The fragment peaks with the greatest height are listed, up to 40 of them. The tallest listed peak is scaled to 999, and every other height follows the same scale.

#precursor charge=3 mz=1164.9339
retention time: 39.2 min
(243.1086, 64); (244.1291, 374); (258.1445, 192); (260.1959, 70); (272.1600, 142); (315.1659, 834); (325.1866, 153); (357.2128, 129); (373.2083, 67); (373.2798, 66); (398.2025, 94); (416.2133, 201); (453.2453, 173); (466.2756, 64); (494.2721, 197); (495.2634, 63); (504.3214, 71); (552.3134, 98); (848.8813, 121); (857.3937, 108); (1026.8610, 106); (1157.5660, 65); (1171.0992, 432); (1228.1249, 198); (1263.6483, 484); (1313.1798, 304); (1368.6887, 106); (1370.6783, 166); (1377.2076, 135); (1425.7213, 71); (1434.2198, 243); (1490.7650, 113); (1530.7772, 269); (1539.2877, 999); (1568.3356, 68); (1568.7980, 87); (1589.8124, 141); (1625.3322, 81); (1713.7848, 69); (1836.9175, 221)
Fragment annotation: y11 1370.6783 | y21^2+ 1171.0992 | y22^2+ 1228.1249 | y23^2+ 1263.6483 | y24^2+ 1313.1798 | y25^2+ 1377.2076 | y26^2+ 1434.2198 | y27^2+ 1490.7650 | y28^2+ 1539.2877 | y29^2+ 1589.8124 | y30^2+ 1625.3322 | b2 244.1291 | b3 315.1659 | b4 416.2133 | y25-NH3^2+ 1368.6887 | y26-NH3^2+ 1425.7213 | y28-NH3^2+ 1530.7772 | b4-H2O 398.2025 | internal NQ 243.1086 | internal KE 258.1445 | internal VAT 272.1600 | internal PLN 325.1866 | internal PLNQ 453.2453 | internal PLNQV 552.3134
Candidate peptides: {"[+43.0058]-TVATPLNQVANPNSAIFGGARPREEVVQKEQE": "90%"}
Modifications: carbamylation on the N-terminus | Molecular formula: C149H242N46O51 | Theoretical neutral mass: 3491.7757 Da | Mass error: +1.2 ppm | Matched intensity: 79% | Cleavages seen: 11 of 31 | Precursor neutral mass: 3491.780 Da | Order not fixed by the main ion series: T1-V2, P12-R21, P22-E32

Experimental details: This sample is of Homo sapiens origin. Sample conditions: material: lung tissue; clinical group: lung squamous cell carcinoma tumor; method: label-free LC-MS/MS, Q Exactive, basic reversed-phase fractionation; fraction: bRPLC fraction 03. Fragmentation = HCD.